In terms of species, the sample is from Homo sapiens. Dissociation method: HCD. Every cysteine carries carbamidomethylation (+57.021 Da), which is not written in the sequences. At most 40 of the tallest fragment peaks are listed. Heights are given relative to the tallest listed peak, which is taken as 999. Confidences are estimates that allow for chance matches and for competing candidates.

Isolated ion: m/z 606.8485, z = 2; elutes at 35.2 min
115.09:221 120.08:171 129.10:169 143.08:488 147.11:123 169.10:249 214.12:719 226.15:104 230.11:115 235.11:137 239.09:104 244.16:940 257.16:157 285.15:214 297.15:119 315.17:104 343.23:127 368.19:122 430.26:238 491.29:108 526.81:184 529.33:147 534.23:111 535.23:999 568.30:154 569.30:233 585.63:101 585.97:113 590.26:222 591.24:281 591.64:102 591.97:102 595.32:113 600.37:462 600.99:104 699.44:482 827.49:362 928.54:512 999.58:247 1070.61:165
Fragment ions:
m/z 147.11: y1 +K
m/z 244.16: y2 +P
m/z 343.23: y3 +V
m/z 430.26: y4 +S
m/z 529.33: y5 +V
m/z 600.37: y6 +A
m/z 699.44: y7 +V
m/z 827.49: y8 +Q
m/z 928.54: y9 +T
m/z 999.58: y10 +A
m/z 1070.61: y11 +A
m/z 143.08: b2 +AA
m/z 214.12: b3 +A
m/z 285.15: b4 +A
m/z 129.10: y1-18
m/z 226.15: y2-18
m/z 526.81: y11-18^2
m/z 368.19: b5-18
m/z 595.32: b7-18
m/z 115.09: a2
m/z 257.16: a4
m/z 230.11: int. TQ
m/z 315.17: int. AAAT
Rank 1: AAAATQVAVSVPK (99%)
Calculated monoisotopic mass: 1211.6874 Da
Precursor error: -4.1 ppm
Cleavages seen: 11 of 12
Protein match: Eukaryotic translation initiation factor 4 gamma 1 (EIF4G1, Q04637)
Taxon: Homo sapiens
Measured neutral mass: 1211.682 Da
Order not fixed by the main ion series: none